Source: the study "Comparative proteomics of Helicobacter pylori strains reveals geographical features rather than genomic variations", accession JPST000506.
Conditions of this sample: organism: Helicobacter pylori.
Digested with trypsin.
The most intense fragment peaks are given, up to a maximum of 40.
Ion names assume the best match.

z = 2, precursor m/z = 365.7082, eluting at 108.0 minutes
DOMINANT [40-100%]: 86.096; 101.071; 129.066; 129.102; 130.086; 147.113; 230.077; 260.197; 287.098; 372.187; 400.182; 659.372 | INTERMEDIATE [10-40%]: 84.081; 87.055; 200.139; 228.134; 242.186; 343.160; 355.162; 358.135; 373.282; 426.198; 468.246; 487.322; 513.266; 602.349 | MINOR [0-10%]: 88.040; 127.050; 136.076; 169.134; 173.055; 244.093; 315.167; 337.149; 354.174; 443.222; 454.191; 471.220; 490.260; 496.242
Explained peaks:
ion	m/z
y1	147.113
y2	260.197
y3	373.282
y4	487.322
y5	602.349
y6	659.372
b2	129.066
b3	244.093
b4	358.135
b5	471.220
y1-H2O	129.102
y1-NH3	130.086
y2-H2O	242.186
b5-NH3	454.191
a2	101.071
a5	443.222
int(GD)	173.055
int(NI-CO)	200.139
int(NI)	228.134
int(DN)	230.077
int(GDN)	287.098
int(DNI)	343.160
int(GDNI)	400.182
Imm-K-NH3	84.081
Imm-L/I	86.096
Imm-N	87.055
Imm-D	88.040
Proposed sequence: AGDNILK, probability 99%
Mods: none
Molecular formula: C31H55N9O11
Monoisotopic mass: 729.4021 Da
Explained intensity: 88%
Backbone bonds with an ion: 6 of 6
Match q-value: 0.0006
Measured neutral mass: 729.402 Da
Order taken from the database: none